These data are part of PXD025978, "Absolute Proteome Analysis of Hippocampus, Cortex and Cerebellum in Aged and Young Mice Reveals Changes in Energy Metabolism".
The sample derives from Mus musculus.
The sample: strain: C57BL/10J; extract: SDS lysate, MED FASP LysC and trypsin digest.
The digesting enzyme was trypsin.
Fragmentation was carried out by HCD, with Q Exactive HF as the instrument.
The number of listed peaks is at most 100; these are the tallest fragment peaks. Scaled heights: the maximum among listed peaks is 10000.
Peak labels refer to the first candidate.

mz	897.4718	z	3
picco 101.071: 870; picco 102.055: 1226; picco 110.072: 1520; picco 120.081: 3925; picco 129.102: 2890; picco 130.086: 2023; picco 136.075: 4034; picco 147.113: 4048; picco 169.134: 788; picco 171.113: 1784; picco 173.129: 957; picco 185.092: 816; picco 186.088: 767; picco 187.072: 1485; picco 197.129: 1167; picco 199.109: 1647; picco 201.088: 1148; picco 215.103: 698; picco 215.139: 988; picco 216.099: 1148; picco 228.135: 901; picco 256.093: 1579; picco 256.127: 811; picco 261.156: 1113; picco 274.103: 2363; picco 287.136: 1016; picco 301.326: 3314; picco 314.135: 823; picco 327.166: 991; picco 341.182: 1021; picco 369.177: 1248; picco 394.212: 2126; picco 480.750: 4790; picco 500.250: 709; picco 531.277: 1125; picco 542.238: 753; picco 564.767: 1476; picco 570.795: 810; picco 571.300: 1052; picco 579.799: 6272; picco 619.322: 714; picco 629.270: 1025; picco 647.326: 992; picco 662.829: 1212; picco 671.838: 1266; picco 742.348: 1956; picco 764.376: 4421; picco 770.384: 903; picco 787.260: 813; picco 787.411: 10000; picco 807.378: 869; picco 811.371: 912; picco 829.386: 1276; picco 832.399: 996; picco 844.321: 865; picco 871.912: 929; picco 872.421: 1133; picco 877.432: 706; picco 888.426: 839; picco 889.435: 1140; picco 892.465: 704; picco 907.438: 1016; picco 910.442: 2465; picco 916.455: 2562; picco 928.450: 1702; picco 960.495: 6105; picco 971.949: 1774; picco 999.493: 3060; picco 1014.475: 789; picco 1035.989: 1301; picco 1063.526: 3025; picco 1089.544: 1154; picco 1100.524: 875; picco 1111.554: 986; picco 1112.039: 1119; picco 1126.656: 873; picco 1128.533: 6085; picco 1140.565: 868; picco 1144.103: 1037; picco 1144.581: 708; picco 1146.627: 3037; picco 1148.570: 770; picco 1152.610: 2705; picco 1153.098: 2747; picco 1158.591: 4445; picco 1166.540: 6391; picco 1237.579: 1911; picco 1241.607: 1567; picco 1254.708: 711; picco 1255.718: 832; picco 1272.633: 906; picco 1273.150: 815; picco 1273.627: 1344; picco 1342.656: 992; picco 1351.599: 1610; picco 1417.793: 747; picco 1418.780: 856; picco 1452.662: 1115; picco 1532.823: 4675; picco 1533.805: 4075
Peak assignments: 147.113 [y1 +K] | 261.156 [y2 +N] | 960.495 [y8] | 480.750 [y8++] | 531.277 [y9++ +T] | 1158.591 [y10 +P] | 579.799 [y10++] | 1273.627 [y11 +D] | 1152.610 [y20++] | 187.072 [b2 +GE] | 274.103 [b3 +S] | 1126.656 [b10] | 1254.708 [b12 +AG] | 1417.793 [b13 +Y] | 1532.823 [b14 +D] | 1272.633 [b23++] | 129.102 [y1-H2O] | 130.086 [y1-NH3] | 1140.565 [y10-H2O] | 570.795 [y10-H2O++] | 1144.103 [y20-NH3++] | 256.093 [b3-H2O] | 369.177 [b4-H2O] | 314.135 [internal-DPT] | 102.055 [Imm-E] | 120.081 [Imm-F] | 136.075 [Imm-Y] | 571.300 [y10-H2O++ isotope] | 1255.718 [b12 isotope]
Likeliest peptide: GESIPIRLFLAGYDPTPTMRDVNK
Probability correct: 0.90
Other contenders: none in contention
Molecular formula: C120H192N32O36S
Precursor error: +1.4 ppm
Intensity explained: 36%
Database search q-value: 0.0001
From protein: Vacuolar protein sorting-associated protein 26A (Vps26a, P40336)
Protein positions: 243-266
Taxon: Mus musculus
Observed mass: 2689.394 Da
Residues the ladder does not order: G1-E2, P5-L10, A11-G12, P17-V22
Probably mixed in: AYHEQLSVAEITNACFEPANQMVK, charge 3, m/z 898.43; its peaks: 619.322 [y5] | 629.270 [b5] | 742.348 [b6] | 787.411 [y7] | 829.386 [b7] | 916.455 [y8] | 928.450 [b8] | 999.493 [b9] | 1063.526 [y9] | 1128.533 [b10] | 1166.540 [y10] | 1342.656 [b12] | 1452.662 [y13]